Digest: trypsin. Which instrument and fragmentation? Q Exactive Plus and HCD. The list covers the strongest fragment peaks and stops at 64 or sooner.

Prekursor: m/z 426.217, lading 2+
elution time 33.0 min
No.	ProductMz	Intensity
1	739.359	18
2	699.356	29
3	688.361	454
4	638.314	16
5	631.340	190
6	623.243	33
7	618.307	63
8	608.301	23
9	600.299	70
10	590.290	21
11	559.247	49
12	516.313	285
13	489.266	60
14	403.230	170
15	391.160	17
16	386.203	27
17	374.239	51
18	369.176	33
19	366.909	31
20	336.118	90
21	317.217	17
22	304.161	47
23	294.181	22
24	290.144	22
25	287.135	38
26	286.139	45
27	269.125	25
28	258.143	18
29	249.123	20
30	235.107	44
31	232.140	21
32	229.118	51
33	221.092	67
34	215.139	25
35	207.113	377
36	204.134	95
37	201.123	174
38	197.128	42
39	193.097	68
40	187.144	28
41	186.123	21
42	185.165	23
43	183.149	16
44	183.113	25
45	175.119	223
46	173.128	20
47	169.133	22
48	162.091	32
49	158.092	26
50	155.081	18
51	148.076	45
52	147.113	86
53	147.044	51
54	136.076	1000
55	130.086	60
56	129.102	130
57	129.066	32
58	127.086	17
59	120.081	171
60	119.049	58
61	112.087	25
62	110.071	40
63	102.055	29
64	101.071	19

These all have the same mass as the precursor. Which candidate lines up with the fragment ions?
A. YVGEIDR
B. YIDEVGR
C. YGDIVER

C, sequence YGDIVER.

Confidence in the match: high, 99%
Peak assignments: 102.055 imm. E | 112.087 imm. R-NH3 | 136.076 imm. Y | 158.092 y1-NH3 | 175.119 y1 | 193.097 a2 | 201.123 internal DI-CO | 221.092 b2 | 229.118 internal DI | 286.139 internal GDI | 287.135 y2-NH3 | 304.161 y2 | 336.118 b3 | 386.203 y3-NH3 | 403.230 y3 | 516.313 y4 | 631.340 y5 | 688.361 y6